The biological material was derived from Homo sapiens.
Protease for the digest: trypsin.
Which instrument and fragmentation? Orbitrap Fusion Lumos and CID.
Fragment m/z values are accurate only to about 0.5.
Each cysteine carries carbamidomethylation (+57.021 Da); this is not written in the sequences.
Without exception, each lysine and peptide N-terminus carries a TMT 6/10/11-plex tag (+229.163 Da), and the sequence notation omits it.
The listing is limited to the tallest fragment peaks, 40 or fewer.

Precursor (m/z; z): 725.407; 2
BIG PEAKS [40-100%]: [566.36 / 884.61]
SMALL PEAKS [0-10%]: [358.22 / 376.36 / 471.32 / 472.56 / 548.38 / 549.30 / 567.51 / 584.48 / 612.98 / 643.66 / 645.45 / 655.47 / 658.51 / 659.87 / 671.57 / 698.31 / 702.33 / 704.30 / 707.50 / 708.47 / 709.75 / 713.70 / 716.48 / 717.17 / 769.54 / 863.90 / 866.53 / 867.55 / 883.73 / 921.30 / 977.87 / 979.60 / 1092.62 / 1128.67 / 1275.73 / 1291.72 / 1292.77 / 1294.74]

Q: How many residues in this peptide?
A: 10 residues in total.

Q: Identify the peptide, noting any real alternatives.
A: QLLANDPFFR
Match confidence: confident

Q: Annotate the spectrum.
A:
y4: 566.36
y8: 979.60
y9: 1092.62
b1: 358.22
b2: 471.32
b3: 584.48
b4: 655.47
b5: 769.54
b6: 884.61
b8: 1128.67
b9: 1275.73
parent-H2O++: 716.48

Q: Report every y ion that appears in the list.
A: y4, y8 and y9.

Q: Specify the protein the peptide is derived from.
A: Atypical kinase COQ8B, mitochondrial (COQ8B, Q96D53), residues 299 to 308.